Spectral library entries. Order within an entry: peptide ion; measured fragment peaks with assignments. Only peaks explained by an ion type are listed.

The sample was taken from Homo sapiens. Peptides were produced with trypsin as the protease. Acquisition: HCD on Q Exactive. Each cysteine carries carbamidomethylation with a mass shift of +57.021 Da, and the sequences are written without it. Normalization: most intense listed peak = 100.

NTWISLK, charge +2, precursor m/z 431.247
201.123	43	int(IS)
216.097	14	b2
260.139	15	int(TW-CO)
260.196	31	y2
270.122	17	int(TW-H2O)
272.175	17	int(WI-CO)
288.133	10	int(TW)
300.171	13	int(WI)
315.184	7	y5-NH3 2+
347.229	81	y3
384.166	10	b3-H2O
385.149	5	b3-NH3
387.202	13	int(WIS)
422.238	6	precursor-H2O 2+
442.301	10	y4-H2O
460.312	100	y4
629.370	7	y5-NH3
646.391	74	y5
747.438	14	y6
Assignment confidence: very high

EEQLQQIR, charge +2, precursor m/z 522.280
214.155	4	int(QL-CO)
231.097	21	a2
240.097	11	int(EQ-H2O)
241.081	38	b2-H2O
242.149	7	int(QL)
258.107	10	int(EQ)
259.091	6	b2
271.177	5	y2-NH3
288.202	25	y2
369.140	64	b3-H2O
370.207	7	int(QLQ)
387.150	9	b3
398.252	4	y3-H2O
399.234	7	y3-NH3
416.261	52	y3
482.224	6	b4-H2O
526.310	6	y4-H2O
527.294	26	y4-NH3
544.320	100	y4
640.380	6	y5-NH3
657.403	77	y5
768.436	21	y6-NH3
785.462	52	y6
Assignment confidence: very high